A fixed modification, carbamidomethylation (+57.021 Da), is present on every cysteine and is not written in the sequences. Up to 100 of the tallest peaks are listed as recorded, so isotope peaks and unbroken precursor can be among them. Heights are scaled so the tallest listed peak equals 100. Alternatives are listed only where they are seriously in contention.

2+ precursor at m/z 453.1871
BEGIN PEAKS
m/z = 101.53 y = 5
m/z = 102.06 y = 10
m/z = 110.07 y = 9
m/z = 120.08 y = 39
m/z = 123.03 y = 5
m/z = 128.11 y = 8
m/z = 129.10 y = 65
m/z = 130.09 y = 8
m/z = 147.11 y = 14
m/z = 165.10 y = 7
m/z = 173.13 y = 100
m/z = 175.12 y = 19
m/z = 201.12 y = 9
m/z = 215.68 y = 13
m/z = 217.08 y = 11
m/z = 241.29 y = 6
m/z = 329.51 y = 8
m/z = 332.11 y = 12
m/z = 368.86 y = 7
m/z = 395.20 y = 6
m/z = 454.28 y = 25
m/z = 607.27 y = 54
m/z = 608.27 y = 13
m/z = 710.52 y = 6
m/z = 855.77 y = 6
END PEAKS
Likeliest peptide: no reliable match
Precursor neutral mass: 904.360 Da

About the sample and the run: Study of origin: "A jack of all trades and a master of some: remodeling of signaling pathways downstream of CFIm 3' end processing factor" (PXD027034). In terms of species, the sample is from Homo sapiens. Conditions of this sample: material: cultured cells (cell line). Instrument = Q Exactive HF.